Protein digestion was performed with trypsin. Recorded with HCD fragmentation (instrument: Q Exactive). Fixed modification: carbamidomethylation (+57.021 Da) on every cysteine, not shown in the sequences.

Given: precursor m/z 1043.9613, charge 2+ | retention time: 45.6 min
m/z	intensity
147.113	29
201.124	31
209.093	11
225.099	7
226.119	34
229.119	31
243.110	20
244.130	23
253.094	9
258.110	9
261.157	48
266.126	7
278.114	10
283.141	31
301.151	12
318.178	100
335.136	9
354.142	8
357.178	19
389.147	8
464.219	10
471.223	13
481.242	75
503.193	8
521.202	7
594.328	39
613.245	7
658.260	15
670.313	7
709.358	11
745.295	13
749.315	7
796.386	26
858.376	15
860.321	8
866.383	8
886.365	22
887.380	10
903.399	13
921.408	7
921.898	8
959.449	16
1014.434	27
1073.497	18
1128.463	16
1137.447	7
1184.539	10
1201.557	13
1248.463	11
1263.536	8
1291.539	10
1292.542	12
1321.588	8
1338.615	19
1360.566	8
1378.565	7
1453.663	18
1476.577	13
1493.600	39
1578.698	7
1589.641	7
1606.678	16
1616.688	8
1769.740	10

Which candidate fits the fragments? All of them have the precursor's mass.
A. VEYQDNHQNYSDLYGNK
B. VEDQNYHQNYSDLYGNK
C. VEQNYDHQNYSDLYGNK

Answer: C, VEQNYDHQNYSDLYGNK. Compare the matched b and y ions: 21 for A, 21 for B and 25 for C.

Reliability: 99%
Matched peaks: y1 = 147.113, a2 = 201.124, int(DH-CO) = 225.099, b2 = 229.119, int(QN) = 243.110, y2-NH3 = 244.130, int(DH) = 253.094, int(EQ) = 258.110, y2 = 261.157, int(HQ) = 266.126, int(NY) = 278.114, y3-NH3 = 301.151, y3 = 318.178, int(YGN) = 335.136, b3 = 357.178, y4-NH3 = 464.219, b4 = 471.223, y4 = 481.242, int(QNYD) = 521.202, y5 = 594.328, y6 = 709.358, b6 = 749.315, y7 = 796.386, a7 = 858.376, b7 = 886.365, y15-NH3++ = 921.408, y8 = 959.449, b8 = 1014.434, y9 = 1073.497, b9 = 1128.463, y10-NH3 = 1184.539, y10 = 1201.557, a10 = 1263.536, b10 = 1291.539, b10 isotope = 1292.542, y11-NH3 = 1321.588, y11 = 1338.615, b11-H2O = 1360.566, b11 = 1378.565, y12 = 1453.663, b12-NH3 = 1476.577, b12 = 1493.600, b13-NH3 = 1589.641, b13 = 1606.678, y13 = 1616.688, b14 = 1769.740